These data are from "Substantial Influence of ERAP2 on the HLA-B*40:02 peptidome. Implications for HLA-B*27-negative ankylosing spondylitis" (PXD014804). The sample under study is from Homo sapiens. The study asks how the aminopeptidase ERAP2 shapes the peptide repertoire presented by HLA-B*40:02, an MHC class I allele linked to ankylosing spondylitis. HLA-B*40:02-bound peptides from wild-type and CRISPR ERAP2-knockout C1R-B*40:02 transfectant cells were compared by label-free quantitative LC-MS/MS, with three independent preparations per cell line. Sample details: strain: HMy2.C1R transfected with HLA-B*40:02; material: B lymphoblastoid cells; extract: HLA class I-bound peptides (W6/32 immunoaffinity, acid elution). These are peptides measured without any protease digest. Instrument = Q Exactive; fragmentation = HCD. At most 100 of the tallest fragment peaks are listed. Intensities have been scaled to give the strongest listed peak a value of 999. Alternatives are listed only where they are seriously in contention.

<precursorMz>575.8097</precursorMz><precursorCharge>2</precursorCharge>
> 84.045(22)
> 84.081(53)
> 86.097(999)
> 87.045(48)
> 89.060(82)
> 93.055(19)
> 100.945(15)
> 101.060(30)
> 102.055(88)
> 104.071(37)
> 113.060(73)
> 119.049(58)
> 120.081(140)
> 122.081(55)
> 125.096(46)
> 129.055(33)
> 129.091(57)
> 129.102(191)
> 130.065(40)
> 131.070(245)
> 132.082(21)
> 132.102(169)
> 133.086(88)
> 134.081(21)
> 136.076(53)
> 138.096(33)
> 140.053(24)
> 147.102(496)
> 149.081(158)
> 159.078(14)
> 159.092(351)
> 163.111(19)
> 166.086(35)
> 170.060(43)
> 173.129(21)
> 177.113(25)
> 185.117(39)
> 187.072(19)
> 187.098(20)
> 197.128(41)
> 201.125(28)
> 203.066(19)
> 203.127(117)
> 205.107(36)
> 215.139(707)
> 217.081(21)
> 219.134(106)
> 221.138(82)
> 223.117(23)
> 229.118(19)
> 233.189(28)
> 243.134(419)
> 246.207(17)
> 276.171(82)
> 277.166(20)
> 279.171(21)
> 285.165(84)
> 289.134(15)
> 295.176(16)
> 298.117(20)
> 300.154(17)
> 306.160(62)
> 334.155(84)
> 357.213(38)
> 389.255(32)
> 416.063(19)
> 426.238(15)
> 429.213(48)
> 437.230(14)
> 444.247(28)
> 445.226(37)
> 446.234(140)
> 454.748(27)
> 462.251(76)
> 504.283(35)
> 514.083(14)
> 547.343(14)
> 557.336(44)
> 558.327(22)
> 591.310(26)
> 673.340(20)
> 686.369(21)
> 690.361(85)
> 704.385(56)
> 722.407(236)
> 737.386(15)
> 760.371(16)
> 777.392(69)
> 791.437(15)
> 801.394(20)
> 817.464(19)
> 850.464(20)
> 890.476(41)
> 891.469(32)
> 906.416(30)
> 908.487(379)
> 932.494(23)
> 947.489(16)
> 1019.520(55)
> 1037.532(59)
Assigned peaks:
84.045	immonium E-18
84.081	immonium K-17
86.097	immonium L/I
102.055	immonium E
120.081	immonium F
132.102	y(1)
159.092	immonium W
201.125	y(2)-18
203.066	int. DS
215.139	a(2)
219.134	y(2)
229.118	int. ID
243.134	b(2)
276.171	int. FK
279.171	y(5)-18(2+)
306.160	int. WF-28
334.155	int. WF
357.213	int. KID
389.255	int. FKI
429.213	b(3)
444.247	int. KIDS
446.234	y(7)-17(2+)
454.748	y(7)(2+)
462.251	int. WFK
504.283	int. FKID
557.336	y(5)-18
686.369	b(5)-18
722.407	y(6)
817.464	b(6)
890.476	y(7)-18
891.469	y(7)-17
908.487	y(7)
932.494	b(7)
1019.520	b(8)
1037.532	y(8)
Putative peptide: LEWFKIDSL, 98%
Elemental formula: C56H83N11O15 | Matched intensity: 59% | Organism: Homo sapiens